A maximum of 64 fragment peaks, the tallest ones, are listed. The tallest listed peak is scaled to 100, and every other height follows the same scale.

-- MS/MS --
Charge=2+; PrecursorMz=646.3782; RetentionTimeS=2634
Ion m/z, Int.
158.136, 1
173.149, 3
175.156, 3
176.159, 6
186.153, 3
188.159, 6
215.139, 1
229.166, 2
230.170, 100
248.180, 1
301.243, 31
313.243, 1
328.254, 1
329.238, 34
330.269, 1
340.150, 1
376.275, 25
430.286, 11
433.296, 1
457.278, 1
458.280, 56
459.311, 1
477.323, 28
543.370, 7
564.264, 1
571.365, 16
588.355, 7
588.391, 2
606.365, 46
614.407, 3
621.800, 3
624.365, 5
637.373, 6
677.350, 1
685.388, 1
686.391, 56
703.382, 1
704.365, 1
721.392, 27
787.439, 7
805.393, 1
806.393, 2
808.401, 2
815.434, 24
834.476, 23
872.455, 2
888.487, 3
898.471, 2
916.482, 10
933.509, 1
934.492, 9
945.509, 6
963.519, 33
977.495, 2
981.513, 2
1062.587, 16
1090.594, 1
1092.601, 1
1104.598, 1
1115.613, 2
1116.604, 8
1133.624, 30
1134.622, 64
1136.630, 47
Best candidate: (+229.16)-VEIDETK(+229.16) (prob. 0.99)
Modifications: a TMT 6/10/11-plex tag on the N-terminus and a TMT 6/10/11-plex tag on K7 | Formula: C51[13C]8H100N10[15N]2O19 | Precursor mass error: -1.4 ppm | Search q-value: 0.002 | Species: Drosophila melanogaster
Peaks accounted for: 230.170 whole tag, 301.243 a1, 329.238 b1, 376.275 y1, 430.286 a2, 458.280 b2, 459.311 y2-H2O, 477.323 y2, 543.370 a3, 571.365 b3, 588.355 y3-H2O, 606.365 y3, 637.373 p-H2O²⁺, 686.391 b4, 703.382 y4-H2O, 704.365 y4-NH3, 721.392 y4, 787.439 a5, 815.434 b5, 834.476 y5, 888.487 a6, 898.471 b6-H2O, 916.482 b6, 945.509 y6-H2O, 963.519 y6

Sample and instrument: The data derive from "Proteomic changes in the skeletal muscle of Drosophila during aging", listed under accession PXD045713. The sample material stems from Drosophila melanogaster. Sample details: run type: fraction series; strain: w1118; material: thorax (skeletal muscle), male; mixed conditions: age 1 week and 8 weeks; fraction: 3. Cleaved with trypsin. Fragmentation was carried out by HCD, with Orbitrap Fusion as the instrument.